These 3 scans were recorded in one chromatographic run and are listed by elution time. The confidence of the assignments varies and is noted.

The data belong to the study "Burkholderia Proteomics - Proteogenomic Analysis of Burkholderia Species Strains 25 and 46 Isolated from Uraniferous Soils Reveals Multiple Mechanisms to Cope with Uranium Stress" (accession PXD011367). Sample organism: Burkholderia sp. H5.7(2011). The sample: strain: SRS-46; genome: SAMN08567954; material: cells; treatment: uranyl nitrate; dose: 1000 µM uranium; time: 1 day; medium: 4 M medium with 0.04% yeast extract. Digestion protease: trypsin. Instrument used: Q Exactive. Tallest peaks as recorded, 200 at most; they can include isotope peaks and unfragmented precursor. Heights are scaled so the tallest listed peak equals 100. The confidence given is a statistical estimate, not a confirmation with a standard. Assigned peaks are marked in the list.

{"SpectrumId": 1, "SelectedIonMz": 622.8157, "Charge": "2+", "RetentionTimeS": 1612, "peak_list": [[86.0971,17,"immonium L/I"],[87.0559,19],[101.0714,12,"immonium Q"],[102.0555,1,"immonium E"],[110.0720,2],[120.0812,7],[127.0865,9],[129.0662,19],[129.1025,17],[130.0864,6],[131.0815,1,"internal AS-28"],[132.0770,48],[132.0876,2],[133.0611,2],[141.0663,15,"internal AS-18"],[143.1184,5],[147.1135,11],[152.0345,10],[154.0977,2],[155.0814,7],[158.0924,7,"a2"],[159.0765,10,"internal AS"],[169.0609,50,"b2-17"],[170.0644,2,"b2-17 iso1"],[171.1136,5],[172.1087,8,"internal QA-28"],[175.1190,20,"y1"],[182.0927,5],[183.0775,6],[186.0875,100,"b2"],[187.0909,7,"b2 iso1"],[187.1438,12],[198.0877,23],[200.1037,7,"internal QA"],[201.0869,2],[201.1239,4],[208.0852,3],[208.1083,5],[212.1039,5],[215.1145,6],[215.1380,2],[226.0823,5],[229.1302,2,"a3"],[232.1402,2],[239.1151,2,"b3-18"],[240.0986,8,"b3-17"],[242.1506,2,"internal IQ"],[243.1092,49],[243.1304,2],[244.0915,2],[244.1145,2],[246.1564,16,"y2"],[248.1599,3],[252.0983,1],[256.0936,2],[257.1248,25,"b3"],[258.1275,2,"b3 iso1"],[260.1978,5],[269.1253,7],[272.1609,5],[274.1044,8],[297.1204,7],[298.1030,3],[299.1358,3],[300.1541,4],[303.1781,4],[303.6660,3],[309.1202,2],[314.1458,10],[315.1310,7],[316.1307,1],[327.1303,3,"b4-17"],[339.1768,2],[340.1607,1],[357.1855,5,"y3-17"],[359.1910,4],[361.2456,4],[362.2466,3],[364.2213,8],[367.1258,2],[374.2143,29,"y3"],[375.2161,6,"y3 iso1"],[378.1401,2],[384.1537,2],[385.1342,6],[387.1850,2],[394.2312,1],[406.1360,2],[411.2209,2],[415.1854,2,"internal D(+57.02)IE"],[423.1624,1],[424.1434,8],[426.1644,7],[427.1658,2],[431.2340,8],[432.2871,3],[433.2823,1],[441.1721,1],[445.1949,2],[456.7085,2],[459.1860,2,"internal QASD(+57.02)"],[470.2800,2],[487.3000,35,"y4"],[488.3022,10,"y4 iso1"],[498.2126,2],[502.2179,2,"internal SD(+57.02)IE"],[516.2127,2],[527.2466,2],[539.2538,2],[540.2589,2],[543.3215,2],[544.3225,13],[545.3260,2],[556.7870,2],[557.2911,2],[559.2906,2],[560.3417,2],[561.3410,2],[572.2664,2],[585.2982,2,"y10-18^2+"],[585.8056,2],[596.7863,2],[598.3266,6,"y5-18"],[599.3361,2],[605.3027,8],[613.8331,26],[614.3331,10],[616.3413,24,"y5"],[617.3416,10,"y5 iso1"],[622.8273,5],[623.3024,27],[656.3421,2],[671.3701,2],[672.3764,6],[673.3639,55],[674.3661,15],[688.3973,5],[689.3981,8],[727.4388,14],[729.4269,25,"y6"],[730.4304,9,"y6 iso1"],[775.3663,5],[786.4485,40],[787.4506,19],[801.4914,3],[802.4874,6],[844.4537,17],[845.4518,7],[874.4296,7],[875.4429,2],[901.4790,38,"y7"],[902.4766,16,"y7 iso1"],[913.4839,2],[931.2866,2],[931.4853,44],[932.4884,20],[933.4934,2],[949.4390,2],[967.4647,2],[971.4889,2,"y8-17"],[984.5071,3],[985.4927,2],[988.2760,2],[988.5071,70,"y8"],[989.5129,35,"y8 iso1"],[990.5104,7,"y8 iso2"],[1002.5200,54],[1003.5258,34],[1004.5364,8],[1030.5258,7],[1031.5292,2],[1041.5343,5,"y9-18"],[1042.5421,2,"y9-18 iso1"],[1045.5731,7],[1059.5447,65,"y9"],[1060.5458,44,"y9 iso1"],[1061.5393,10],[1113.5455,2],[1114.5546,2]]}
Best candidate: GQASD(+57.02)IEIQAR
Certainty: 45%
Could also be: GQASDIE(+57.02)IQAR (confidence 25%); something unlisted (confidence 30%)
The peaks do not settle the modification site.

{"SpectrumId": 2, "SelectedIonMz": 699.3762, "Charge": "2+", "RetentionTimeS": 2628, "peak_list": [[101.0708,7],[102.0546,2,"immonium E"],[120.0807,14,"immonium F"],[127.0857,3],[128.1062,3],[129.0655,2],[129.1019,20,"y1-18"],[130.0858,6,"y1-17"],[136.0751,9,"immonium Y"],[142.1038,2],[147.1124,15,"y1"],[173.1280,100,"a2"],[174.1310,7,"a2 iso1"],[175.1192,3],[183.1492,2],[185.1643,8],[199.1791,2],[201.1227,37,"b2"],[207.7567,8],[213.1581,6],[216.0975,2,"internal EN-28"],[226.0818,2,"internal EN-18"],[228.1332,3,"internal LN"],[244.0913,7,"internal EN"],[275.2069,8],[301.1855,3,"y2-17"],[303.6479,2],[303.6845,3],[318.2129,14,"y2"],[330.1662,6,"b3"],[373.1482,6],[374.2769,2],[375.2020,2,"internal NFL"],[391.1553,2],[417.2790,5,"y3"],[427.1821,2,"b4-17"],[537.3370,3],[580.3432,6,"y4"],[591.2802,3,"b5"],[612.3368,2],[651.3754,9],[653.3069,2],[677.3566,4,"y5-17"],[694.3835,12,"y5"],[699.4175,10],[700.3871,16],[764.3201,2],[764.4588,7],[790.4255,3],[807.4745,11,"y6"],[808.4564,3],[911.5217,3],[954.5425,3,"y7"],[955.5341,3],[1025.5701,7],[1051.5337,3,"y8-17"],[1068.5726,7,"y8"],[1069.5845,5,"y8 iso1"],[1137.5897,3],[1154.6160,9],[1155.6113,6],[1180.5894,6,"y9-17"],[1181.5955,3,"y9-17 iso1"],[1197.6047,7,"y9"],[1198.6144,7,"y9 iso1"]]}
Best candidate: TVENFLNYVK(+43.01)K
Certainty: 90%
Explained intensity: 68% | Backbone bonds with an ion: 9 of 10 | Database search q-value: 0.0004

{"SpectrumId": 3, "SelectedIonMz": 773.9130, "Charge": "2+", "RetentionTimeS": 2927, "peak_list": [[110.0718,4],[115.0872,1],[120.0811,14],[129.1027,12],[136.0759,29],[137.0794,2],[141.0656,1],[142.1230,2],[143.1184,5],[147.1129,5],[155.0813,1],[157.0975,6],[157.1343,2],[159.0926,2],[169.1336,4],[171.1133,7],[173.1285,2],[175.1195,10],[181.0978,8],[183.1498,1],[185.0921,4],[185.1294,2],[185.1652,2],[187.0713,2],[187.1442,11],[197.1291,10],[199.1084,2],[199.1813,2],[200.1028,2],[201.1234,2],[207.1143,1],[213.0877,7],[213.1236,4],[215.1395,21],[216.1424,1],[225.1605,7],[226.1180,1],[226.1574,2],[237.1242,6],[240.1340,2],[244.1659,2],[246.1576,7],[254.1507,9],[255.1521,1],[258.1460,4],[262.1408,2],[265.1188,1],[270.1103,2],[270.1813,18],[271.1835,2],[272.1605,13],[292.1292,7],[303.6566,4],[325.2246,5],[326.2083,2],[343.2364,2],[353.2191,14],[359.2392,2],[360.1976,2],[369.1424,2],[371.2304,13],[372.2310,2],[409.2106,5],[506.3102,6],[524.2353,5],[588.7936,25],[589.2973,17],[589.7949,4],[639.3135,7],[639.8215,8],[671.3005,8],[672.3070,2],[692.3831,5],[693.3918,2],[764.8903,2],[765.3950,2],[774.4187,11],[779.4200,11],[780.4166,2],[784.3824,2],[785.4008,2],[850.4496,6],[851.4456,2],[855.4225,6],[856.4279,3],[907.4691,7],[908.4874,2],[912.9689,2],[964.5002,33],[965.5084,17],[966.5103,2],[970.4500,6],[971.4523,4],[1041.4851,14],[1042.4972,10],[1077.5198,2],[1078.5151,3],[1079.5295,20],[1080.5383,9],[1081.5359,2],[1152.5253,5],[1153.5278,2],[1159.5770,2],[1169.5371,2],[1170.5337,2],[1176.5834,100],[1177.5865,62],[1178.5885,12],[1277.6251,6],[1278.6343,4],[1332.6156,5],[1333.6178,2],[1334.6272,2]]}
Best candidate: unknown